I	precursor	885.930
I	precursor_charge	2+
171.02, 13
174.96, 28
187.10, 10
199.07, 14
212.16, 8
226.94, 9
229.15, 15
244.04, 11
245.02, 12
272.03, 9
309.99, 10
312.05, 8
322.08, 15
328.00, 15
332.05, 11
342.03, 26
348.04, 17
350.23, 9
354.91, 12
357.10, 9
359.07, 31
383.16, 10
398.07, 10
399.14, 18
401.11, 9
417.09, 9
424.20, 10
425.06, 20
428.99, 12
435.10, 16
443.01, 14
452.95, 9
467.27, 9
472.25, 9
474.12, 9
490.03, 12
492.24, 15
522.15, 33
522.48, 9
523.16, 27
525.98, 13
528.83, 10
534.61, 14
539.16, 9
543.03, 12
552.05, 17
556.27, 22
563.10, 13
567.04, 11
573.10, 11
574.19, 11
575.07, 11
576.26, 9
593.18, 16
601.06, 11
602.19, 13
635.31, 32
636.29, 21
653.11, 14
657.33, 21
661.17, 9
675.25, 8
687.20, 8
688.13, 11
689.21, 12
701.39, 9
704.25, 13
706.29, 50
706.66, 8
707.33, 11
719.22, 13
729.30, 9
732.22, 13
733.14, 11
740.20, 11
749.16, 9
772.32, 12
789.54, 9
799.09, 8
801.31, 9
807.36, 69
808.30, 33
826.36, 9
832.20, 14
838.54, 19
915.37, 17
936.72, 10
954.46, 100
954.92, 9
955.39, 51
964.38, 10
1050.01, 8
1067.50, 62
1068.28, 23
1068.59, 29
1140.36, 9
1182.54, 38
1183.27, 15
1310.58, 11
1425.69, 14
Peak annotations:
- y1 +R, 174.96
- y2 +F, 322.08
- y3 +L, 435.10
- y4 +S, 522.15
- y5 +L, 635.31
- y6 +A, 706.29
- y7 +T, 807.36
- y8 +F, 954.46
- y9 +L, 1067.50
- y10 +D, 1182.54
- y11 +Q, 1310.58
- y12 +D, 1425.69
- b8, 964.38
- b3-H2O, 328.00
- b4-H2O, 443.01
- b6-NH3, 687.20
- b6 or y12-H2O^2, 704.25
- y7+i, 808.30
Plausible peptides:
* ESEDQDLFTALSLFR - 99%
Calculated mass: 1769.8472 Da
Share of listed intensity explained: 34%
Bond coverage: 12 of 14
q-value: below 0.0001
Species: Trichodesmium erythraeum
Neutral mass: 1769.845 Da

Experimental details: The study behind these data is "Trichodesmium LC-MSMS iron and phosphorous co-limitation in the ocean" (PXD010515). The sample under study is from Trichodesmium erythraeum IMS101. Conditions of this sample: strain: IMS101. Cleavage enzyme: trypsin. Mass spectrometer used: Orbitrap Fusion. Fragments were measured at unit resolution, so match them within 0.5 m/z.